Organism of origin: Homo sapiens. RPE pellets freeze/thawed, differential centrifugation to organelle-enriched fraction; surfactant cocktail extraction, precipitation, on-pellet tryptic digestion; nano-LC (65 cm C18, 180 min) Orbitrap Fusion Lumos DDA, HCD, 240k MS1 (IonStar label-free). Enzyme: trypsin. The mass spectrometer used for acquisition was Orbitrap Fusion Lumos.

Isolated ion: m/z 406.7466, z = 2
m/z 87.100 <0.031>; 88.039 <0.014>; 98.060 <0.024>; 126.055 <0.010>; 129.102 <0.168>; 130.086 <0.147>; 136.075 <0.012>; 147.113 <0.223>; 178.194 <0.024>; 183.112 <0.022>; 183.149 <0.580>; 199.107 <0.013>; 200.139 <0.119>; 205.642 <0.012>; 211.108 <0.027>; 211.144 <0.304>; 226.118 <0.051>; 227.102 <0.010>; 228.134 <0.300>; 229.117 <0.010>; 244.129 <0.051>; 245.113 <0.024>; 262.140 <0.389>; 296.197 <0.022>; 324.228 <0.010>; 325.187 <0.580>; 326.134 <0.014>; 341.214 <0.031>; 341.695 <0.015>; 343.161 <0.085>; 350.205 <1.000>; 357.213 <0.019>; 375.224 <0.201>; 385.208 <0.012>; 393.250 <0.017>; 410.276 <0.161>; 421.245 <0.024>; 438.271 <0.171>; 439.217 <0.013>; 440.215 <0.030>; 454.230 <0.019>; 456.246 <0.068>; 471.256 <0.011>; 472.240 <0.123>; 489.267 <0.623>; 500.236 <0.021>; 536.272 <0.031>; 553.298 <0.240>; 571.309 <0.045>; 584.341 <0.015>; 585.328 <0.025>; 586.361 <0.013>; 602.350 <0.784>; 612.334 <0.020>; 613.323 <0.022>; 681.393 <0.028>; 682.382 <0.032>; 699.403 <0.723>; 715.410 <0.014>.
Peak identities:
ion	m/z
imm D	88.039
y1-H2O	129.102
y1-NH3	130.086
y1	147.113
a2	183.149
internal-LN-CO	200.139
b2	211.144
internal-LN	228.134
internal-ID	229.117
y2-H2O	244.129
y2-NH3	245.113
y2	262.140
b3	324.228
internal-PLN	325.187
y6-NH3 2+	341.695
internal-NID	343.161
y6 2+	350.205
y3-H2O	357.213
y3	375.224
a4	410.276
b4-NH3	421.245
b4	438.271
internal-LNID	456.246
y4-H2O	471.256
y4-NH3	472.240
y4	489.267
internal-PLNID	553.298
y5-H2O	584.341
y5-NH3	585.328
y5	602.350
y6-H2O	681.393
y6-NH3	682.382
y6	699.403
ID: LPLNIDK
Est. probability: 99%
Competing matches: n/a
Modified residues: none | Precursor error: -2.1 ppm | Explained intensity: 93% | Bonds covered: 6 of 6 | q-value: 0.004 | From protein: Retinoid isomerohydrolase (RPE65, Q16518) | Residues: 370-376 | Specificity: one end was not made by the enzyme | Order not fixed by the main ion series: none